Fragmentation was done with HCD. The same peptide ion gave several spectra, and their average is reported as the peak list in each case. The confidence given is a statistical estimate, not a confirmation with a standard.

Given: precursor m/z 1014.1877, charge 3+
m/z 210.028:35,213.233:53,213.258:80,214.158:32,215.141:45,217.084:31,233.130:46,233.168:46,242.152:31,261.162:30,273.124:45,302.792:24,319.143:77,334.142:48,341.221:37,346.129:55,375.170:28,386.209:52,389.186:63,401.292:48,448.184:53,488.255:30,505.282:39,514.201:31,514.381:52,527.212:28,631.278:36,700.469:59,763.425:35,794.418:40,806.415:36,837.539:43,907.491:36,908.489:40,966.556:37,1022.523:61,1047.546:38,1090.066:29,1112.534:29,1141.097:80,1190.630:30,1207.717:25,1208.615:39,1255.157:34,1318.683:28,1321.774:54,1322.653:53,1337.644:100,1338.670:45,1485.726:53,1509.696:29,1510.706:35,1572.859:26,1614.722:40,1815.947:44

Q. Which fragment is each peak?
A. 401.292 is y3, 514.381 is y4, 700.469 is y6, 837.539 is y7, 966.556 is y8, 1207.717 is y10, 1321.774 is y11, 1572.859 is y13, 1815.947 is y16, 908.489 is y16++, 1090.066 is y19++, 215.141 is b2, 386.209 is b4, 1112.534 is b10, 1208.615 is b11-NH3, 1322.653 is b13-NH3, 273.124 is int TNG, 319.143 is int NGF, 334.142 is int GFE, 448.184 is int NGFE

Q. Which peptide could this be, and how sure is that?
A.
1) LTNGFEVTSYIGGEGH(+57.02)NLQEHSVILIR (fairly high, 95%)

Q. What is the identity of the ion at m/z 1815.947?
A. m/z 1815.947 is y16: the last 16 residues (GGEGHNLQEHSVILIR), charge 1+.

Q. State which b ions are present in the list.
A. b2, b4 and b10.

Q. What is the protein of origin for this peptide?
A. Small ribosomal subunit protein uS12 (rpsL, P0A7S3), residues 57 to 83.

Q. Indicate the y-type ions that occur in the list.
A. y3, y4, y6, y7, y8, y10, y11, y13, y16 and y19.